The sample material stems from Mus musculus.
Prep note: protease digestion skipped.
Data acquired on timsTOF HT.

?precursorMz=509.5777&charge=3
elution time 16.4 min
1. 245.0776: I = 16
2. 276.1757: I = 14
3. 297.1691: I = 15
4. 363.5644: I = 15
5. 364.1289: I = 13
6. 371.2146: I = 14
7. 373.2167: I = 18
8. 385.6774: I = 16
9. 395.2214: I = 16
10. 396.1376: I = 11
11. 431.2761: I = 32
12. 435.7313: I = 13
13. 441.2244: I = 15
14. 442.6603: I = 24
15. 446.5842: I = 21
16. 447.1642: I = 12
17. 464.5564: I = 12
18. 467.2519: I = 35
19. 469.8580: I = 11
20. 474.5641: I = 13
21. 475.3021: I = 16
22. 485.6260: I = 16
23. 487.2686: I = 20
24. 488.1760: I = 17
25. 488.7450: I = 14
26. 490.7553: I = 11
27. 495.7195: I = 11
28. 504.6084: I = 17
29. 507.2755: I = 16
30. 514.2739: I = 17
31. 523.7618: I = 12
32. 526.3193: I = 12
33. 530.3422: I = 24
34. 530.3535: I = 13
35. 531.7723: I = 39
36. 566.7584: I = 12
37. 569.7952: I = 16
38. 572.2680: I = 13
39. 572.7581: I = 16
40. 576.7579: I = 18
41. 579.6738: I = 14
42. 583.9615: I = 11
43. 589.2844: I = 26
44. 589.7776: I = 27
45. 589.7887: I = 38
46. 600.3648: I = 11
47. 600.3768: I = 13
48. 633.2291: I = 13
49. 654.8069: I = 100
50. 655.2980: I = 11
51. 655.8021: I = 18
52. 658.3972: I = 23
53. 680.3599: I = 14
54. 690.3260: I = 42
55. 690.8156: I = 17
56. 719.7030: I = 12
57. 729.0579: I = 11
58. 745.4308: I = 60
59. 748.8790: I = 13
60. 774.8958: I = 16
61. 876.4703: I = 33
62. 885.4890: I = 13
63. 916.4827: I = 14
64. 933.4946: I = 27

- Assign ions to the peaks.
  654.8069 → y11++
745.4308 → y6
690.3260 → y12++
531.7723 → y9++
589.7887 → y10++ iso1
467.2519 → y8++
876.4703 → y7
431.2761 → y3
933.4946 → y8
589.2844 → y10++
530.3422 → y4
658.3972 → y5
373.2167 → y6++
690.8156 → b12++
245.0776 → internal DE
633.2291 → b6-H2O
447.1642 → b4-H2O

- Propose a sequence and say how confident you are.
  FAMDEGMSQVRKQ
Match confidence: confident, 99%

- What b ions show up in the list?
  b12.

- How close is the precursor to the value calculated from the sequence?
  Computed m/z 509.5745, giving +6.2 ppm error.

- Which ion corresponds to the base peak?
  m/z: 654.8069 | Ion: y11++ | Description: the last 11 residues (MDEGMSQVRKQ), charge 2+